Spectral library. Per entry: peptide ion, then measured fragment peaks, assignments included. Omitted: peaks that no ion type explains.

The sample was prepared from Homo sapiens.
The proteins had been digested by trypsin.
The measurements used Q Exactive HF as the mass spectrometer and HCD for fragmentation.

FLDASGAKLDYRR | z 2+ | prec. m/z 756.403
112.087 8 imm R-NH3
120.081 31 imm F
157.109 8 y(1)-H2O
175.120 89 y(1)
233.166 30 a(2)
261.160 9 b(2)
376.187 17 b(3)
477.252 9 y(3)-NH3
494.285 55 y(3)
533.293 10 y(9)++
559.811 9 y(10)-H2O++
560.301 16 y(10)-NH3++
568.813 100 y(10)++
591.270 8 b(6)
592.277 10 y(4)-NH3
617.814 13 y(11)-NH3++
626.327 22 y(11)++
682.876 9 y(12)++
747.393 36 prec-H2O++
747.890 71 prec-NH3++
1018.517 33 b(10)
1048.562 11 y(9)-NH3
1065.582 8 y(9)
1136.634 7 y(10)
1234.630 9 y(11)-NH3
1337.684 17 b(12)
Conf.: near certain, 99%

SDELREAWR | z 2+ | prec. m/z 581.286
86.097 15 imm L/I
102.055 4 imm E
112.087 5 imm R-NH3
158.093 12 y(1)-NH3
159.092 16 imm W
175.072 9 a(2)
175.119 48 y(1)
203.067 20 b(2)
332.109 16 b(3)
344.171 6 y(2)-NH3
361.197 6 y(2)
407.222 4 y(6)-NH3++
415.736 59 y(6)++
432.236 16 y(3)
471.252 6 y(7)-H2O++
480.257 100 y(7)++
529.262 4 y(8)-NH3++
543.267 4 y(4)-H2O
561.281 17 y(4)
572.283 7 prec-H2O++
572.773 17 prec-NH3++
601.297 6 b(5)
700.352 17 y(5)-NH3
702.345 5 a(6)
730.335 7 b(6)
801.376 14 b(7)
813.436 15 y(6)-NH3
942.479 9 y(7)-NH3
959.456 10 a(8)
987.460 16 b(8)
1057.516 5 y(8)-NH3
Conf.: near certain, 99%

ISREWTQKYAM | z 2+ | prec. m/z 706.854
136.076 54 imm Y
150.059 18 y(1)
207.113 25 YA-CO internal
221.096 18 y(2)
235.108 37 YA internal
357.222 9 b(3)
384.157 9 y(3)
486.267 11 b(4)
506.764 9 b(8)-NH3++
512.254 15 y(4)
515.280 11 b(8)++
587.805 83 b(9)-H2O++
596.810 96 b(9)++
623.318 8 b(10)-H2O++
623.818 8 b(10)-NH3++
632.328 65 b(10)++
644.348 9 a(5)
672.348 28 b(5)
755.384 12 b(6)-H2O
773.395 34 b(6)
873.465 19 a(7)
883.452 7 b(7)-H2O
901.454 100 b(7)
1029.549 73 b(8)
Conf.: near certain, 99%